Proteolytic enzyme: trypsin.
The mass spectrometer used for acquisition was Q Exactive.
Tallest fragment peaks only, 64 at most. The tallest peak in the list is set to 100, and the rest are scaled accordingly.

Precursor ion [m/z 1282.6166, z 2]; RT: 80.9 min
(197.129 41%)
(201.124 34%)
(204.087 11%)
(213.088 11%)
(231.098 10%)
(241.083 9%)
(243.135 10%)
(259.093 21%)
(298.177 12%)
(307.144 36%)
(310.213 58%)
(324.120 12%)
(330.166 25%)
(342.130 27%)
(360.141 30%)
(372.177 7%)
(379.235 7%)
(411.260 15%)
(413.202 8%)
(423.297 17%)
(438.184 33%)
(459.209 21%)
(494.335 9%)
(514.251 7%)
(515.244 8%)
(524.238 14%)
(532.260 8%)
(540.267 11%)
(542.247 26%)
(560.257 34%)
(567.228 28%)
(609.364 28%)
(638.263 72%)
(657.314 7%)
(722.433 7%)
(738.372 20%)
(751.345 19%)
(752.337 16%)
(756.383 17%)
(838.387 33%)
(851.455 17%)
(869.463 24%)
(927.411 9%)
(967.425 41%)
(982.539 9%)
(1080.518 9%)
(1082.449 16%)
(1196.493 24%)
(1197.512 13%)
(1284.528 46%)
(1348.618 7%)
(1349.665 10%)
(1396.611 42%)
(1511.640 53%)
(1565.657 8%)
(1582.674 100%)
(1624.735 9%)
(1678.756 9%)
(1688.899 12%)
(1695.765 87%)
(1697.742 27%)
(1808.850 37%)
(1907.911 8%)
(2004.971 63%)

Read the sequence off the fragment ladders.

The precursor has m/z 1282.6166 and charge 2+, which gives a neutral mass of 2563.219 Da.

y ladder, starting at 19.018 for water plus a proton, read from the C-terminus:
y2 307.144: +288.126 = possibly C(+57.02) + K
y3 438.184: +131.040 = M
y4 567.228: +129.044 = E
y5 638.263: +71.035 = A
y6 751.345: +113.082 = L/I
y7 838.387: +87.042 = S
y8 967.425: +129.038 = E
y9 1082.449: +115.024 = D
y10 1196.493: +114.044 = N
y12 1396.611: +200.118 = possibly L/I + S, or T + V
y13 1511.640: +115.029 = D
y14 1582.674: +71.034 = A
y15 1695.765: +113.091 = L/I
y16 1808.850: +113.085 = L/I
y17 1907.911: +99.061 = V
y18 2004.971: +97.060 = P
From the last y ion to the intact peptide (MH+): 559.25 = a stretch of undetermined residues

Beginning at a proton (1.007), read the b ions from the N-terminus:
b2 201.124: +200.117 = possibly L/I + S, or T + V
b3 330.166: +129.042 = E
b4 459.209: +129.043 = E
b5 560.257: +101.048 = T
b6 657.314: +97.057 = P
b7 756.383: +99.069 = V
b8 869.463: +113.080 = L/I
b9 982.539: +113.076 = L/I

So far the sequence reads [gap 200.117]EETPVLLAD[gap 200.118]NDESLAEM[gap 288.126], with masses in place of the unread parts. Each L may be isoleucine.

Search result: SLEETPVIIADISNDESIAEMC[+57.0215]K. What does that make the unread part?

200.117: SL, 200.116 by calculation
200.118: IS, 200.116 by calculation
288.126: C[+57.0215]K, 288.126 by calculation
Its calculated mass is 2563.203 Da, and the precursor gives 2563.219.

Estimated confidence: high
Ions assigned:
307.144: y2 +C[+57.0215]K
438.184: y3 +M
567.228: y4 +E
638.263: y5 +A
751.345: y6 +I
838.387: y7 +S
967.425: y8 +E
1082.449: y9 +D
1196.493: y10 +N
1396.611: y12 +IS
1511.640: y13 +D
1582.674: y14 +A
1695.765: y15 +I
1808.850: y16 +I
1907.911: y17 +V
2004.971: y18 +P
201.124: b2 +SL
330.166: b3 +E
459.209: b4 +E
560.257: b5 +T
657.314: b6 +P
756.383: b7 +V
869.463: b8 +I
982.539: b9 +I
1565.657: y14-NH3
542.247: b5-H2O
738.372: b7-H2O
851.455: b8-H2O
532.260: a5
197.129: internal PV
213.088: internal ET-H2O
231.098: internal ET
241.083: internal EE-H2O
243.135: internal LE
259.093: internal EE
298.177: internal TPV
310.213: internal PVI
342.130: internal EET-H2O
360.141: internal EET
372.177: internal LEE
411.260: internal TPVI
423.297: internal PVII
494.335: internal PVIIA
609.364: internal PVIIAD